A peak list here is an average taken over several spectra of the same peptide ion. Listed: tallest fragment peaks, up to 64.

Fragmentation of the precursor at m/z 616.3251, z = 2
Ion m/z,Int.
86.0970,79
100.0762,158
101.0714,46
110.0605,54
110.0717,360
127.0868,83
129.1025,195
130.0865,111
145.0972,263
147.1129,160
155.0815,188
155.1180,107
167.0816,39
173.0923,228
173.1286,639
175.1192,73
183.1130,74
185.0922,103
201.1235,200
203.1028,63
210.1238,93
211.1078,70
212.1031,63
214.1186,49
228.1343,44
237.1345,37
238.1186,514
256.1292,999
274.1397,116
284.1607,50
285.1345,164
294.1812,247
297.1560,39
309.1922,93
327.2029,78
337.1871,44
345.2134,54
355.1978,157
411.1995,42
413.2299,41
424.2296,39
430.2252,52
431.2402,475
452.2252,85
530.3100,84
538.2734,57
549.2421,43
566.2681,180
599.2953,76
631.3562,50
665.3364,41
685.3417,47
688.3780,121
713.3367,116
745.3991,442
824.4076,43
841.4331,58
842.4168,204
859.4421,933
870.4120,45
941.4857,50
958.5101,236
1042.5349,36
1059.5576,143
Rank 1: ATTVNGGTVHFK - confident
Monoisotopic mass: 1230.6357 Da | Cleavages seen: 10 of 11
Identified fragments:
110.0717,imm. H
129.1025,y1-H2O
130.0865,y1-NH3
145.0972,a2
147.1129,y1
155.0815,b2-H2O
173.0923,b2
173.1286,int TV-CO
183.1130,int TV-H2O
185.0922,int TT-H2O
201.1235,int TV
203.1028,int TT
214.1186,int VN
237.1345,int VH
256.1292,b3-H2O
274.1397,b3
285.1345,int HF
294.1812,y2
355.1978,b4-H2O
413.2299,y3-H2O
430.2252,y8^2
431.2402,y3
530.3100,y4
631.3562,y5
688.3780,y6
745.3991,y7
841.4331,y8-H2O
842.4168,y8-NH3
859.4421,y8
941.4857,y9-NH3
958.5101,y9
1042.5349,y10-NH3
1059.5576,y10

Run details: The sample is from Escherichia coli. How were the ions fragmented? By HCD.